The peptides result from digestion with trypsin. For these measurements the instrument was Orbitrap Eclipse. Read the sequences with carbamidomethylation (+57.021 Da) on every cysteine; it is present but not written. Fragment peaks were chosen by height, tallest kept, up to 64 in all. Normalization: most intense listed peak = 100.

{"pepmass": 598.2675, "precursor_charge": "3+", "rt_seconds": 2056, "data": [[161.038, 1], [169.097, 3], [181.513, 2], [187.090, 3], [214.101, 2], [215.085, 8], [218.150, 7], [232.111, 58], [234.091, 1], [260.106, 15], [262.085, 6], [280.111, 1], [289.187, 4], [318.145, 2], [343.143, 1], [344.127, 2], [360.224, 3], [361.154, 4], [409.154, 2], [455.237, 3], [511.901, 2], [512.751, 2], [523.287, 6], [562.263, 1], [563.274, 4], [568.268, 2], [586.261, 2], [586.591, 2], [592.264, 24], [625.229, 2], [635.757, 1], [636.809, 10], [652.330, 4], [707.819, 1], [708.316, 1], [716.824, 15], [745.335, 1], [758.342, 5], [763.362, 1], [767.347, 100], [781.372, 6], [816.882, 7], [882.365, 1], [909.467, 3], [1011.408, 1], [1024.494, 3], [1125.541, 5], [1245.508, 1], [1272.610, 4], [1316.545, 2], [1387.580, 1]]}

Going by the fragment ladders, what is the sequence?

The precursor sits at m/z 598.2675 with charge 3+, so the neutral mass is 1791.781 Da.

Stepping through the y ions from the C-terminus, beginning from water plus a proton (19.018):
y2 218.150: +199.132 = a gap, perhaps A + K
y3 289.187: +71.037 = A
y4 360.224: +71.037 = A
y5 523.287: +163.063 = Y
y6 652.330: +129.043 = E
y7 781.372: +129.042 = E
y8 909.467: +128.095 = K
y9 1024.494: +115.027 = D
y10 1125.541: +101.047 = T
y11 1272.610: +147.069 = F
Remainder from the last y ion to MH+: 520.18 = a gap (residues unknown)

b fragments, read from the N-terminus, starting with one proton (1.007):
b2 260.106: +259.099 = a gap, perhaps C(+57.02) + V, or M + Q
b3 361.154: +101.048 = T

Between the cleavages of b 361.154 and y 1272.610, by the precursor mass: 160.03 = C(+57.02)

Together the steps give [259.099]TCFTDKEEYAA[199.132], with each open stretch written as its mass.

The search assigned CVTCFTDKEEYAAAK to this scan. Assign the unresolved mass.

Gap 259.099 -> C(cam)V (259.099)
Gap 199.132 -> AK (199.132)
Total: 1791.781 Da calculated, 1791.781 Da from the precursor.

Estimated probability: 0.99
What each peak is: 218.150 is y2 | 289.187 is y3 | 360.224 is y4 | 523.287 is y5 | 652.330 is y6 | 781.372 is y7 | 909.467 is y8 | 455.237 is y8²⁺ | 1024.494 is y9 | 512.751 is y9²⁺ | 1125.541 is y10 | 563.274 is y10²⁺ | 1272.610 is y11 | 636.809 is y11²⁺ | 716.824 is y12²⁺ | 767.347 is y13²⁺ | 511.901 is y13³⁺ | 816.882 is y14²⁺ | 260.106 is b2 | 361.154 is b3 | 635.757 is b10²⁺ | 763.362 is y7-H2O | 707.819 is y12-H2O²⁺ | 708.316 is y12-NH3²⁺ | 758.342 is y13-H2O²⁺ | 343.143 is b3-H2O | 232.111 is a2 | 592.264 is parent-H2O³⁺ | 234.091 is int(TC-CO) | 262.085 is int(TC) | 409.154 is int(TCF)